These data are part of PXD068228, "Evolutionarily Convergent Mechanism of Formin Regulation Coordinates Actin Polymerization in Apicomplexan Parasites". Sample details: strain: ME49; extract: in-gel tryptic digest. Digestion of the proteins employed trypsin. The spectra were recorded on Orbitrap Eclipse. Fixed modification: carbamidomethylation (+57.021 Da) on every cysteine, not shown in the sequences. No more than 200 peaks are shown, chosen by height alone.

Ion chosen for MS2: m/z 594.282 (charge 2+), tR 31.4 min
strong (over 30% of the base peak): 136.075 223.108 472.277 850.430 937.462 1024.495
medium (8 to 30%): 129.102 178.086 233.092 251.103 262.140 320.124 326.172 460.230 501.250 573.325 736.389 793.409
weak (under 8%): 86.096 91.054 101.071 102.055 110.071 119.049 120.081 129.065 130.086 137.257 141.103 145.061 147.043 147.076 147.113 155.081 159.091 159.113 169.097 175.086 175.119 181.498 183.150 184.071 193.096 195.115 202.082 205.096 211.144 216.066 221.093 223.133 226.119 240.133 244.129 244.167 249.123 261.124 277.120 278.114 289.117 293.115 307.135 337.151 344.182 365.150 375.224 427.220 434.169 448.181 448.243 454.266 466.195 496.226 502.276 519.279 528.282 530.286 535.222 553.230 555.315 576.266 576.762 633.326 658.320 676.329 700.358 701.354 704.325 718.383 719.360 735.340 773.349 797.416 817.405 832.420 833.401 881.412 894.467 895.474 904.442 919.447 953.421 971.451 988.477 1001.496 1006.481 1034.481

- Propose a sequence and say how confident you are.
  YSSGGYTPLDK
Confidence: 0.99

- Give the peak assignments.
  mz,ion
86.096,imm L/I
129.102,y1-H2O
130.086,y1-NH3
136.075,imm Y
145.061,SG internal
147.113,y1
183.150,PL-CO internal
184.071,SGG-H2O internal
193.096,GY-CO internal
202.082,SGG internal
211.144,PL internal
221.093,GY internal
223.108,a2
233.092,b2-H2O
244.129,y2-H2O
251.103,b2
262.140,y2
278.114,GGY internal
289.117,SSGG internal
320.124,b3-H2O
326.172,PLD internal
375.224,y3
427.220,TPLD internal
434.169,b5-H2O
454.266,y4-H2O
460.230,y9-H2O 2+
472.277,y4
555.315,y5-H2O
573.325,y5
718.383,y6-H2O
719.360,y6-NH3
736.389,y6
793.409,y7
832.420,y8-H2O
833.401,y8-NH3
850.430,y8
919.447,y9-H2O
937.462,y9
1006.481,y10-H2O
1024.495,y10